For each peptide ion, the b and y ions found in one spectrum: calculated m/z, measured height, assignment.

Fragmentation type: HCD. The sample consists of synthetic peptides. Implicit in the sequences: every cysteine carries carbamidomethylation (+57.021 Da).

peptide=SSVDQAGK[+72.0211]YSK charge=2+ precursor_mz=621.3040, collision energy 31
147.113/100 "y1"; 175.071/38 "b2"; 234.145/76 "y2"; 274.140/19 "b3"; 389.167/27 "b4"; 397.208/30 "y3"
423.204/10 "b8²⁺"; 534.272/9 "y9²⁺"; 577.788/2 "y10²⁺"; 588.262/1 "b6"; 597.324/7 "y4"; 654.346/48 "y5"
725.383/44 "y6"; 845.400/1 "b8"; 853.441/23 "y7"; 968.468/74 "y8"; 1008.463/2 "b9"; 1067.537/24 "y9"

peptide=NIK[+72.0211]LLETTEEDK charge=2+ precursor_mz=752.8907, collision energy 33
147.113/100 "y1"; 228.134/50 "b2"; 262.140/18 "y2"; 391.182/26 "y3"; 428.250/100 "b3"; 520.225/15 "y4"
541.334/11 "b4"; 621.273/20 "y5"; 622.324/9 "b10²⁺"; 722.320/45 "y6"; 851.363/36 "y7"; 964.447/80 "y8"
1077.531/59 "y9"; 1277.647/20 "y10"

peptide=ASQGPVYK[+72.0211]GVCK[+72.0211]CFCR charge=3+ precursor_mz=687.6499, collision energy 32
159.076/23 "b2"; 175.119/100 "y1"; 241.613/5 "y3²⁺"; 287.135/17 "b3"; 344.156/48 "b4"; 441.209/9 "b5"
452.232/13 "b8²⁺"; 480.743/10 "b9²⁺"; 530.277/1 "b10²⁺"; 540.278/42 "b6"; 610.292/3 "b11²⁺"; 703.341/51 "b7"
790.366/8 "b13²⁺"; 810.870/1 "y11²⁺"; 859.397/2 "y12²⁺"; 903.457/15 "b8"; 943.915/2 "b15²⁺"; 960.479/13 "b9"
1002.395/1 "y6"; 1059.547/9 "b10"; 1101.464/1 "y7"; 1158.485/1 "y8"